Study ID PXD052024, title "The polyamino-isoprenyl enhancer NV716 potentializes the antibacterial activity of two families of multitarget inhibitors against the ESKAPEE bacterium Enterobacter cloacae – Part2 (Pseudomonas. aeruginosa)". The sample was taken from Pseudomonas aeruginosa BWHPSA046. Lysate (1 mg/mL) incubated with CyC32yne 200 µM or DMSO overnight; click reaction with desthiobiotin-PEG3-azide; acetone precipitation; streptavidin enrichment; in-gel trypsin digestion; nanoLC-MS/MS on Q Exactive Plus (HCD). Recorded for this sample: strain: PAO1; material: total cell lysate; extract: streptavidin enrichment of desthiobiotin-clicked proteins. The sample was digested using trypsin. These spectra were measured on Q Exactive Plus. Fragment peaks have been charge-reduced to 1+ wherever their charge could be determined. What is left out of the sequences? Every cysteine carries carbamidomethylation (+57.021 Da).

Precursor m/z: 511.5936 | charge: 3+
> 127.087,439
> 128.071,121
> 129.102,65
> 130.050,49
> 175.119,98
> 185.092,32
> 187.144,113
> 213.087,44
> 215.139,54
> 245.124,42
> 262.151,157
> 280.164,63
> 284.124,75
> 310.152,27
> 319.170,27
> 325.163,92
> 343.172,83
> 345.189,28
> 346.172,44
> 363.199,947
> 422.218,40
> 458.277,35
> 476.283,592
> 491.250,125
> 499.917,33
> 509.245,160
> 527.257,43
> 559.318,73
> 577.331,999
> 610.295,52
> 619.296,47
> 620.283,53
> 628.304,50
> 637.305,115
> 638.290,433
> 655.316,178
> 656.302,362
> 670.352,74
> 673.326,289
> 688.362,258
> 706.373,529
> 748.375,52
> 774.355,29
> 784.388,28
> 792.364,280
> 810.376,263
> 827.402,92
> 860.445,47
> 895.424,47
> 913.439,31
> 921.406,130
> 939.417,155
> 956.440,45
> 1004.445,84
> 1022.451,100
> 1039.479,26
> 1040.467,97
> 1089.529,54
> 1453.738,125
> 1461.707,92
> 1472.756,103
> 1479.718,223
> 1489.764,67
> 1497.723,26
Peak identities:
577.331 y5
363.199 y3
476.283 y4
706.373 y6
638.290 b6-H2O
656.302 b6
810.376 b7-NH3
688.362 y6-H2O
509.245 b5-H2O
262.151 y2
939.417 b8-NH3
187.144 int TL-CO
175.119 y1
1040.467 b9-NH3
325.163 b3-H2O
827.402 b7
343.172 b3
559.318 y5-H2O
280.164 y5-H2O^2+
215.139 int TL
628.304 a6
860.445 y7-NH3
956.440 b8
346.172 y3-NH3
527.257 b5
245.124 y2-NH3
422.218 b4-H2O
458.277 y4-H2O
185.092 int PS
345.189 y3-H2O
1039.479 b9-H2O
Sequence: EGRPSEK(carb)ETLTSR
Match confidence: 90%
Lower-ranked matches: nothing close
Mods: carbamylation on K7
Formula: C61H105N21O25
Monoisotopic mass: 1531.7590 Da
Precursor mass error: -0.1 ppm
Share of listed intensity explained: 65%
Cleavages seen: 9 of 12
From protein: Polyribonucleotide nucleotidyltransferase (pnp, Q9HV59)
Order not shown by the fragments: E1-R3, P4-S5